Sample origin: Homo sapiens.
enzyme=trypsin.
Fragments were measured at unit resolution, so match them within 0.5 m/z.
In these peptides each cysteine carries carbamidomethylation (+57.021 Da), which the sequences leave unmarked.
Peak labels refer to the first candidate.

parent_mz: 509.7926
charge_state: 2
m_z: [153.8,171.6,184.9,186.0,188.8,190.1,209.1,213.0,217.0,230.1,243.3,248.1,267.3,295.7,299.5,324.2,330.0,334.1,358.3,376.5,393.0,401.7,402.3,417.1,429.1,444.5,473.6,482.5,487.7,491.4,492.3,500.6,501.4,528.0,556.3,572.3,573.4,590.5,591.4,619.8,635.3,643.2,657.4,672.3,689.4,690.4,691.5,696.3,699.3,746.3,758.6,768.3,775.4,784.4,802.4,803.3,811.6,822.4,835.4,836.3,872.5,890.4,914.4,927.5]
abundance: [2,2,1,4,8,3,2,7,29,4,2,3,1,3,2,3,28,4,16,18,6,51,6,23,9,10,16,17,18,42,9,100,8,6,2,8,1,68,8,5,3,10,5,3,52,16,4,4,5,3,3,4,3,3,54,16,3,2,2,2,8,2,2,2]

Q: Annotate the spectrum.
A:
248.1  y2
376.5  y3
491.4  y4
590.5  y5
295.7  y5++
689.4  y6
802.4  y7
401.7  y7++
217.0  b2
330.0  b3
429.1  b4
643.2  b6
872.5  b8
230.1  y2-H2O
358.3  y3-H2O
572.3  y5-H2O
672.3  y6-NH3
784.4  y7-H2O
500.6  precursor-H2O++
492.3  y4 iso1
591.4  y5 iso1
690.4  y6 iso1
803.3  y7 iso1

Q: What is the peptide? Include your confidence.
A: SELVVDKTK (0.99)